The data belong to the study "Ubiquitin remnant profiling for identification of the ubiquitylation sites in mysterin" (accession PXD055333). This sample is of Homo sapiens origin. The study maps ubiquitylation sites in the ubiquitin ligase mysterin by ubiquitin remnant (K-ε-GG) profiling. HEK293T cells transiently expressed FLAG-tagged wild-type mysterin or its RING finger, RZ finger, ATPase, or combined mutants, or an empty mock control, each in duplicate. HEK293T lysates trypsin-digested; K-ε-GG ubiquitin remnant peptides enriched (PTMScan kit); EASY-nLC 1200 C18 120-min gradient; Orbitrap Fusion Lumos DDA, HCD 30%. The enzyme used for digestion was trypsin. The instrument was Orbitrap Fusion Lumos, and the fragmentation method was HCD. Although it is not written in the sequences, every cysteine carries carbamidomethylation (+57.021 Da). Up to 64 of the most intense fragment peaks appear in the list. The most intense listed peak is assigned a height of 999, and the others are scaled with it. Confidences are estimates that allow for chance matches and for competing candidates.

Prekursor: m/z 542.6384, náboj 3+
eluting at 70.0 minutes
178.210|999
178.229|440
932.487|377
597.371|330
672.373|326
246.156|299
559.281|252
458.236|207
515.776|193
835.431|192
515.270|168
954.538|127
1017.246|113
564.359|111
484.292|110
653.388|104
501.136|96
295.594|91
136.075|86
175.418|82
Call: GK[GG]LALPPYLTPDAR, probability 99%
Precursor mass error: -0.2 ppm
Explained intensity: 57%
Bond coverage: 8 of 13
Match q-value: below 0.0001
Protein match: Ribosomal protein S6 kinase beta-2 (RPS6KB2, Q9UBS0)
Protein positions: 284-297
Organism: Homo sapiens
Peak labels:
y2: 246.156
y4: 458.236
y5: 559.281
y6: 672.373
y7: 835.431
y8: 932.487
y9++: 515.270
b4: 484.292
b5: 597.371
b8: 954.538
Y immonium: 136.075
y9++ 13C: 515.776